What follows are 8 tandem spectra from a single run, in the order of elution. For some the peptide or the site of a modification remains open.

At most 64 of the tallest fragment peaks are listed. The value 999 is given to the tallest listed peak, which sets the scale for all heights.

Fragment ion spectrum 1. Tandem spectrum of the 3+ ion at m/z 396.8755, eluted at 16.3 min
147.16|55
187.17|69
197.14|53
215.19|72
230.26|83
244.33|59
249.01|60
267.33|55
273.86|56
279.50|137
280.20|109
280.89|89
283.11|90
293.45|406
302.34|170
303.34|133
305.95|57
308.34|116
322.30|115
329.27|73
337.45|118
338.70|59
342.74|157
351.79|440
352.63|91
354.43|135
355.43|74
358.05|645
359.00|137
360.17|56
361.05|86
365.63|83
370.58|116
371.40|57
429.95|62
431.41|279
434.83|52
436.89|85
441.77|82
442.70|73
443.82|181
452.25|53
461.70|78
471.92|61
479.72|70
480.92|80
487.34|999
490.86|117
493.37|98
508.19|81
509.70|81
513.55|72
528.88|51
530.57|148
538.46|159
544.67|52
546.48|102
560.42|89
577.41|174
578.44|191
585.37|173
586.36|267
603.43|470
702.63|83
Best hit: KC(cam)VVVGDGAVGK (99%)
Modified residues: carbamidomethylation on C2
Fragment matches: [(487.34, "b4"), (603.43, "y7"), (351.79, "y8++"), (293.45, "y7-H2O++ or b5++"), (431.41, "y5"), (586.36, "b5 or y7-NH3"), (443.82, "b9++"), (302.34, "y7++"), (303.34, "y3"), (322.30, "b6++"), (546.48, "y6"), (493.37, "b10++"), (187.17, "y2-NH3"), (244.33, "b4++"), (273.86, "y6++"), (147.16, "y1")]

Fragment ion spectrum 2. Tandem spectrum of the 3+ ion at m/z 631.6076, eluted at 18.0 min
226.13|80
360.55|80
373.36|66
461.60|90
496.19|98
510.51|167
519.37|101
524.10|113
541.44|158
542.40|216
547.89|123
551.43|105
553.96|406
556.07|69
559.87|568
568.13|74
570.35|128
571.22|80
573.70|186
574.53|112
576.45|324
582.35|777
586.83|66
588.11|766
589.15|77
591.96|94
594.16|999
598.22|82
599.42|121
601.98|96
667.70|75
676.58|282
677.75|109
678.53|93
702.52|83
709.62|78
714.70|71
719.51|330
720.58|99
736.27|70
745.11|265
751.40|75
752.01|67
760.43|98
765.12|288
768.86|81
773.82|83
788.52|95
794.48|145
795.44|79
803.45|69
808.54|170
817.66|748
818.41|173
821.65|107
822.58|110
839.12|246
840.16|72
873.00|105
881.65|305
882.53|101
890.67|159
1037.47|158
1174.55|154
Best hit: TDTSHHDQDHPTFNKI (99%)
Modified residues: none
Species: Homo sapiens
Fragment matches: [(588.11, "b10++ or b15+++"), (817.66, "b14++"), (559.87, "y14+++"), (719.51, "y6"), (881.65, "b15++"), (676.58, "y11++"), (745.11, "y12++"), (839.12, "y14++"), (542.40, "b5"), (808.54, "b14-H2O++"), (510.51, "b9-H2O++"), (1037.47, "b9"), (541.44, "y9-H2O++"), (1174.55, "b10"), (794.48, "b7"), (519.37, "b9++"), (720.58, "y6 iso1"), (760.43, "b13++"), (788.52, "y13++"), (598.22, "y15+++"), (795.44, "b7 iso1"), (751.40, "b13-H2O++")]

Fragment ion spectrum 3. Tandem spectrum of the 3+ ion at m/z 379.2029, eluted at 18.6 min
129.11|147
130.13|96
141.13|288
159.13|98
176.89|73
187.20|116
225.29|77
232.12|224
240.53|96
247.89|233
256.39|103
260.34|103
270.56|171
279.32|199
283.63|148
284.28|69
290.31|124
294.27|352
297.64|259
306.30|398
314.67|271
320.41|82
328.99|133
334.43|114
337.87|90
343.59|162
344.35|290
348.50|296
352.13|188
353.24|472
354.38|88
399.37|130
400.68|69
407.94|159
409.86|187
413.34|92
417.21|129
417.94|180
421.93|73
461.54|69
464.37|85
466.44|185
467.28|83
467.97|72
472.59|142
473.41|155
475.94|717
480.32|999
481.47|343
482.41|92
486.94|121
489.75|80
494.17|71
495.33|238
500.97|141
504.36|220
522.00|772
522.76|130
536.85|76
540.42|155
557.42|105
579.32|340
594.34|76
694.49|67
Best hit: (cam)-KKGADVWFK (50%); else KK(cam)GADVWFK (15%); else K(cam)KGADVWFK (5%); else something unlisted (30%)
Fragment matches for the leading candidate: [(480.32, "y3"), (475.94, "y8++"), (353.24, "b3-H2O"), (294.27, "y2"), (481.47, "y3 iso1"), (579.32, "y4"), (495.33, "b8++"), (279.32, "b5++"), (328.99, "b6++"), (290.31, "y4++"), (557.42, "b5"), (159.13, "imm. W"), (354.38, "b3-H2O iso1"), (421.93, "b7++"), (694.49, "y5")]

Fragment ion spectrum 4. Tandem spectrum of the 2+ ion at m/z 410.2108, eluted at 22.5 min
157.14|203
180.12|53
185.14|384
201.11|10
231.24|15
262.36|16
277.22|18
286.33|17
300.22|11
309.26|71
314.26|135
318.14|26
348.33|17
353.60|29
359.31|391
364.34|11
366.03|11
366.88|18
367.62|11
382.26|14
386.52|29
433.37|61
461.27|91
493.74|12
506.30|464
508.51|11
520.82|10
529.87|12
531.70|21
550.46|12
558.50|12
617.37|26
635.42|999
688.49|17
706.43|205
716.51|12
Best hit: IAEFPSR (99%)
Modified residues: none
Species: Homo sapiens
Fragment matches: [(635.42, "y5"), (506.30, "y4"), (359.31, "y3"), (185.14, "b2"), (706.43, "y6"), (157.14, "y1-H2O or a2"), (314.26, "b3"), (461.27, "b4"), (309.26, "y5-H2O++"), (433.37, "a4"), (318.14, "y5++")]

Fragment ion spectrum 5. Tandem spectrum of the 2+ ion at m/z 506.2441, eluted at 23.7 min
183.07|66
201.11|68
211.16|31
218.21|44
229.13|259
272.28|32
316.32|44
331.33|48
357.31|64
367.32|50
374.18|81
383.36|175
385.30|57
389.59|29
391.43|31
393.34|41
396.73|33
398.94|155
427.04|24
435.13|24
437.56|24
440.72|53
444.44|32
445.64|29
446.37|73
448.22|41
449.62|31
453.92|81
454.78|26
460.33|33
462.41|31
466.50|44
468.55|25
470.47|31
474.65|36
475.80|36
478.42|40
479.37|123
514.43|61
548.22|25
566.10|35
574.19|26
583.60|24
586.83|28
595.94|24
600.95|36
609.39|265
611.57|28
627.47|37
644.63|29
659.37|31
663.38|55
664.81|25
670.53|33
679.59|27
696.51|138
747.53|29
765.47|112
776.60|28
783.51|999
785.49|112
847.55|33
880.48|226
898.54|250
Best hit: IDSSYDIAK (90%)
Modified residues: none
Species: Homo sapiens
Fragment matches: [(783.51, "y7"), (609.39, "y5"), (229.13, "b2"), (898.54, "y8"), (880.48, "y8-H2O"), (383.36, "y7-H2O++"), (696.51, "y6"), (765.47, "y7-H2O"), (446.37, "y4"), (385.30, "b4-H2O"), (663.38, "b6-H2O"), (331.33, "y3"), (316.32, "b3"), (218.21, "y2"), (847.55, "b8-H2O"), (211.16, "b2-H2O")]

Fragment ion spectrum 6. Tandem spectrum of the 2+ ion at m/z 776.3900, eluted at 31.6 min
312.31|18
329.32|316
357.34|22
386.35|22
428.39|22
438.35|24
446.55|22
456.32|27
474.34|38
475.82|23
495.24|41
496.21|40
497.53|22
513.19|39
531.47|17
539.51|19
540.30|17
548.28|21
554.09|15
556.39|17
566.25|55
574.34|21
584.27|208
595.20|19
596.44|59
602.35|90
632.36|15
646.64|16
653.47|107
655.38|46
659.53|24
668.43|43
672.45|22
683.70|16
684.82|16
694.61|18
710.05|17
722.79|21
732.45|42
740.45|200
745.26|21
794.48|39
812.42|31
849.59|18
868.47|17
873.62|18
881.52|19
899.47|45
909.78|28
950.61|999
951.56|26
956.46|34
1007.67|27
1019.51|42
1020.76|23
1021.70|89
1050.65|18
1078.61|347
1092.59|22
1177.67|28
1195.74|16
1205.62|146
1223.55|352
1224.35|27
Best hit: SETGVGAPISGPGIPGR (99%)
Modified residues: none
Species: Homo sapiens
Fragment matches: [(950.61, "y10"), (1223.55, "b14"), (1078.61, "y12"), (329.32, "y3"), (584.27, "b7-H2O"), (740.45, "y8"), (1205.62, "b14-H2O"), (653.47, "y7"), (602.35, "b7"), (1021.70, "y11"), (596.44, "y6"), (899.47, "b10"), (668.43, "y15++"), (794.48, "b9-H2O"), (513.19, "b6-H2O"), (474.34, "b5"), (956.46, "b11"), (812.42, "b9"), (1177.67, "y13"), (456.32, "b5-H2O"), (951.56, "y10 iso1"), (475.82, "y10++"), (1092.59, "b13-H2O"), (357.34, "b4-H2O"), (574.34, "a7")]

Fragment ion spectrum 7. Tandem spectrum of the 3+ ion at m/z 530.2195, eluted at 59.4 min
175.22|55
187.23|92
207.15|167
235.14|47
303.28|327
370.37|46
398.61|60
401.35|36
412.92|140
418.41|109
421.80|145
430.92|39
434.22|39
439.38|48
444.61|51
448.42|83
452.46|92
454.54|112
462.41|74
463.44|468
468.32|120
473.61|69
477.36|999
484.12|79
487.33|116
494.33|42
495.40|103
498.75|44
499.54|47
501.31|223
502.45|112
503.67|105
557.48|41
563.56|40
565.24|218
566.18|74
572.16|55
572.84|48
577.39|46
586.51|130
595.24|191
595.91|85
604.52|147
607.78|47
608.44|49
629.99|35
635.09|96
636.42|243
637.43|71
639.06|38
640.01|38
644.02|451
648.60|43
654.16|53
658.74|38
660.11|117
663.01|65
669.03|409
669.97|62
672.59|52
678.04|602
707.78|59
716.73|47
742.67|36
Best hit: SFFSFLGEAFDGAR with a potassium ion in place of a proton (+37.956 Da); the site is not settled (90%)
Fragment matches: [(477.36, "b8++"), (678.04, "y12++"), (644.02, "b11++"), (669.03, "y12-H2O++"), (303.28, "y3"), (636.42, "y6"), (565.24, "y5"), (207.15, "a2"), (604.52, "y11++"), (421.80, "y8-H2O++"), (586.51, "b10++"), (468.32, "b8-H2O++"), (487.33, "y9++"), (418.41, "y4"), (635.09, "b11-H2O++"), (566.18, "y5 iso1"), (637.43, "y6 iso1"), (175.22, "y1"), (235.14, "b2"), (430.92, "y8++")]

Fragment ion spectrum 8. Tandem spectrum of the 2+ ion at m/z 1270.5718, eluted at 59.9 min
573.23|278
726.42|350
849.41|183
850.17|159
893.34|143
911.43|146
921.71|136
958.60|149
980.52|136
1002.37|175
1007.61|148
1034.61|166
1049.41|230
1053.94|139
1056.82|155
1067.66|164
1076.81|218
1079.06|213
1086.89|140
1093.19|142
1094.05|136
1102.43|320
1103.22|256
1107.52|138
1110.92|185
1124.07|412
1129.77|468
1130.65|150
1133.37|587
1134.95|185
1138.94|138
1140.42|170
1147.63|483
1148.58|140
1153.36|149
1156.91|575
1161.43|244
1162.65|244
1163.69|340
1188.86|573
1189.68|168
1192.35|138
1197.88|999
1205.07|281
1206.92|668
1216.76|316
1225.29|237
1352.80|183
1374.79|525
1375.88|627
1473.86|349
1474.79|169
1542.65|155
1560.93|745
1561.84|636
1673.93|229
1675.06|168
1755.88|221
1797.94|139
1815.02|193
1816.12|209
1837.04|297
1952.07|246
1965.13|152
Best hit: none found

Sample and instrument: The analysed material came from Homo sapiens. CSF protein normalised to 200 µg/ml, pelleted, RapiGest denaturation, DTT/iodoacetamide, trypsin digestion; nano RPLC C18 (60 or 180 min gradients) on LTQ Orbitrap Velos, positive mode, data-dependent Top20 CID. The sample: material: cerebrospinal fluid; clinical group: pneumococcal meningitis; time: hospital admission, before antibiotics. Protease: trypsin. The technique used to fragment the peptides was CID. The fragment scans are low resolution (about ±0.5 m/z).